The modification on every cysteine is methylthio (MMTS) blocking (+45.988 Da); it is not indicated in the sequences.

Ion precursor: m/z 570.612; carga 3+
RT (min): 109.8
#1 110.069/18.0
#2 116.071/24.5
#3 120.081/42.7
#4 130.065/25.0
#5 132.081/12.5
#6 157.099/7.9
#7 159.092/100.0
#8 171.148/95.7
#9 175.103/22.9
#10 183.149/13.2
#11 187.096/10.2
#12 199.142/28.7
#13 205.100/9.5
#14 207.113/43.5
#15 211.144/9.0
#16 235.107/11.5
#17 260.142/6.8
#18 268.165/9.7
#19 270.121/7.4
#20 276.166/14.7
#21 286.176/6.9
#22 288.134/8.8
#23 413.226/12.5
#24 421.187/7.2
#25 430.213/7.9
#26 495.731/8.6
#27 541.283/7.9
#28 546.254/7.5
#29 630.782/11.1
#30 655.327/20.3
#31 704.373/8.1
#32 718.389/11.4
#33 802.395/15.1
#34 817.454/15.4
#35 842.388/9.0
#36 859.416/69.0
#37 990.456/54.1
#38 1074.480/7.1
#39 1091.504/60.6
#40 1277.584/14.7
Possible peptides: {"VVSFWTMGFNQHTR": "99%"}
Mods: none
Calculated mass: 1708.8144 Da
Explained intensity: 77%
Backbone bonds with an ion: 11 of 13
Protein's organism: Campylobacter jejuni
Stretches of unproven order: T13-R14
Interpreted peaks: imm. F 120.081, imm. W 159.092, a2 171.148, b2 199.142, internal-SF-CO 207.113, internal-SF 235.107, b3-H2O 268.165, y2 276.166, b3 286.176, internal-WT 288.134, y3 413.226, internal-SFW 421.187, y7(2+) 430.213, y8(2+) 495.731, y4 541.283, y9(2+) 546.254, y10-NH3(2+) 630.782, y5 655.327, y6 802.395, y7-NH3 842.388, y7 859.416, y8 990.456, y9-NH3 1074.480, y9 1091.504, y10 1277.584

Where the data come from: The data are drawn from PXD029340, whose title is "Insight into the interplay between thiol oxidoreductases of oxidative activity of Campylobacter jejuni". Material from Campylobacter jejuni subsp. jejuni 81116 was analysed. The sample: strain: 81116; genome: CP000814; material: cells; extract: periplasmic proteins (osmotic shock, TCA precipitation); medium: BHI with 5% fetal bovine serum; time: 16-18 h; setting: microaerobic, 37 °C. Enzyme used for proteolysis: trypsin. Instrument used: Q Exactive.